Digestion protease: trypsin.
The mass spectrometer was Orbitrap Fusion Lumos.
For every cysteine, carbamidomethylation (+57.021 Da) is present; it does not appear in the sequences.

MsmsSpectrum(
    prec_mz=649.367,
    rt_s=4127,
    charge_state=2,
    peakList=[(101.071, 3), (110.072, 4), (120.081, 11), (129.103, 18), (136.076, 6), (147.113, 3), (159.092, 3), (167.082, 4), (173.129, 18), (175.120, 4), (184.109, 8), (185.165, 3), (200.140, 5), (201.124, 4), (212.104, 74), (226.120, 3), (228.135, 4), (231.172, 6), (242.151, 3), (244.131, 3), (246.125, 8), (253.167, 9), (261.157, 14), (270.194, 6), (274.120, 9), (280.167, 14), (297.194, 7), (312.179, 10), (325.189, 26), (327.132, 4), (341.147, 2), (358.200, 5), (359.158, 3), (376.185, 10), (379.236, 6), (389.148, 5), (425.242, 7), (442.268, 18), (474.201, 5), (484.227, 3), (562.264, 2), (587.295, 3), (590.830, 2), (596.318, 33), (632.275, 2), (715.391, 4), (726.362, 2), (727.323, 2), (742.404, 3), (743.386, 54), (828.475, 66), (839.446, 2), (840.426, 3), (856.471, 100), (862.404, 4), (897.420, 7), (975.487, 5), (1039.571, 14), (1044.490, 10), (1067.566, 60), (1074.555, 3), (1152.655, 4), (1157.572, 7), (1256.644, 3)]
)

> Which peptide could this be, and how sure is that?
- IRPNDFIPNIV 99%

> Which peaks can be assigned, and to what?
* 120.081 = imm. F
* 184.109 = internal PN-CO
* 200.140 = internal NI-CO
* 212.104 = internal PN
* 228.135 = internal NI
* 231.172 = y2
* 253.167 = b2-NH3
* 270.194 = b2
* 325.189 = internal IPN
* 327.132 = internal PND
* 425.242 = y4-NH3
* 442.268 = y4
* 474.201 = internal PNDF
* 590.830 = b10 2+
* 596.318 = b5
* 715.391 = a6
* 726.362 = b6-NH3
* 743.386 = b6
* 828.475 = a7
* 839.446 = b7-NH3
* 856.471 = b7
* 1039.571 = a9
* 1067.566 = b9
Likely also present: TVDGTAFVIFGIQDGDHR/3 at m/z 649.99, with y1 175.120, b2 201.124, y2 312.179, y4 484.227, y8 897.420, y9 1044.490, y10 1157.572, y11 1256.644